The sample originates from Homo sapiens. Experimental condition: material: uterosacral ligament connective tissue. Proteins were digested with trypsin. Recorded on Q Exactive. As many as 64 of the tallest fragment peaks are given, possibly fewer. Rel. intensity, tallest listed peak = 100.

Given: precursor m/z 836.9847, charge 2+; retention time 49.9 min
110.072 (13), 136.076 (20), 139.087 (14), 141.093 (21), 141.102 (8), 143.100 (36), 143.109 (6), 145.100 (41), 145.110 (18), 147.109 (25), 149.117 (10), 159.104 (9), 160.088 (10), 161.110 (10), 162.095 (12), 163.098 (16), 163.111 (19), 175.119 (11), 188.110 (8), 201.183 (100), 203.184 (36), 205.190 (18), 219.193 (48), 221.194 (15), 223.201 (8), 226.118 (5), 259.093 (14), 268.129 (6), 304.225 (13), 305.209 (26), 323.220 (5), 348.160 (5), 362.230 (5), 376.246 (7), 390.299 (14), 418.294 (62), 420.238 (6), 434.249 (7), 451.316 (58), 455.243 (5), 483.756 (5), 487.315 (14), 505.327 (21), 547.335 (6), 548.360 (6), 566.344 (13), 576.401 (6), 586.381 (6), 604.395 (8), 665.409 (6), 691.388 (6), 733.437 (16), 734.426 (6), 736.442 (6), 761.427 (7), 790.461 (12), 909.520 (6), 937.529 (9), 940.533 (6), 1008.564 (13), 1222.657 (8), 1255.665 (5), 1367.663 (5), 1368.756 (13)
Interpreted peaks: 305.209 intact tag; 390.299 a1; 418.294 b1; 451.316 y1; 487.315 b2-H2O; 505.327 b2; 566.344 y2; 576.401 a3; 586.381 b3-H2O; 604.395 b3; 665.409 y3; 733.437 b4; 736.442 y4; 790.461 b5; 937.529 b6; 940.533 y6; 1008.564 b7; 1222.657 b9; 1255.665 y9
Potential peptides:
- [+304.2054]-LSVEGFAVDK[+304.2054]: 99%
Modified residues: an iTRAQ 8-plex tag on the N-terminus and an iTRAQ 8-plex tag on K10 | Chemical formula: C62[13C]14H125N17[15N]2O22 | Monoisotopic mass: 1671.9657 Da | Precursor error: -6.5 ppm | Share of listed intensity explained: 32% | Backbone bonds with an ion: 9 of 9 | Residues whose order the peaks leave open: none